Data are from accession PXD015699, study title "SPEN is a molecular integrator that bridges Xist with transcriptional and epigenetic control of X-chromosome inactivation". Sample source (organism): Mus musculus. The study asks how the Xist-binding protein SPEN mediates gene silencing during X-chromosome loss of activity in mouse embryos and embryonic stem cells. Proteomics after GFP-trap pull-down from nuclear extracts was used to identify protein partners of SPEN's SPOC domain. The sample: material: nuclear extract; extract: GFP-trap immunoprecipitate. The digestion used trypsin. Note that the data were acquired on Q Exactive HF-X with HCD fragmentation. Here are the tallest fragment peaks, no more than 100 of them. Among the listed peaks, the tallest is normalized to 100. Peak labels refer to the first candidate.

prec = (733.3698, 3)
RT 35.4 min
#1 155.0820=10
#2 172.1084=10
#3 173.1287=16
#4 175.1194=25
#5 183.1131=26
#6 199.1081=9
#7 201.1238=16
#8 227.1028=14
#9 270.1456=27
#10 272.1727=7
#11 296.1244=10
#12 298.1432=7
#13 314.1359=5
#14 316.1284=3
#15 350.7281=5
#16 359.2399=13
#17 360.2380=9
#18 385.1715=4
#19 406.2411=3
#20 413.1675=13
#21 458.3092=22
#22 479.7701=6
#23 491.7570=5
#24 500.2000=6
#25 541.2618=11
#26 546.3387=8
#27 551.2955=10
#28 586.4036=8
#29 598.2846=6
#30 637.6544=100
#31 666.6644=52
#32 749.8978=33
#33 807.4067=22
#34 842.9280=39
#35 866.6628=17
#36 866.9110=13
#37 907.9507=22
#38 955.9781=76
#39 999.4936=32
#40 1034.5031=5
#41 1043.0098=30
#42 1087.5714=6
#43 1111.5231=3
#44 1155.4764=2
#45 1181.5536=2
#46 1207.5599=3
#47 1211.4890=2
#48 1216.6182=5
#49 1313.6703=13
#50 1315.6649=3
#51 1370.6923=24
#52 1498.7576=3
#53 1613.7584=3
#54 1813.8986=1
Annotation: 155.0820 [internal-GP], 173.1287 [a2], 175.1194 [y1], 183.1131 [b2-H2O], 199.1081 [internal-PE-CO], 201.1238 [b2], 227.1028 [internal-PE], 270.1456 [b3-H2O], 296.1244 [internal-SPE-H2O], 314.1359 [internal-SPE], 350.7281 [y6^2+], 359.2399 [y3], 385.1715 [internal-SPEA], 406.2411 [y7-H2O^2+], 413.1675 [internal-PEAD], 458.3092 [y4], 479.7701 [y8^2+], 541.2618 [internal-PEADK], 586.4036 [y5], 598.2846 [internal-PEADKG], 637.6544 [y17^3+], 666.6644 [y18^3+], 749.8978 [y13^2+], 807.4067 [y14^2+], 842.9280 [y15^2+], 955.9781 [y17^2+], 999.4936 [y18^2+], 1034.5031 [y19-NH3^2+], 1043.0098 [y19^2+], 1087.5714 [y9], 1111.5231 [b11], 1216.6182 [y10], 1313.6703 [y11], 1370.6923 [y12], 1813.8986 [y16]
Best match: LSSPEADKGPEEEENKVLAR
Estimated confidence: 0.99
Mods: none
Calculated monoisotopic mass: 2197.0863 Da
Precursor mass error: +0.6 ppm
Share of listed intensity explained: 84%
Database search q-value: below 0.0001
Neutral mass: 2197.088 Da
Order taken from the database: L18-A19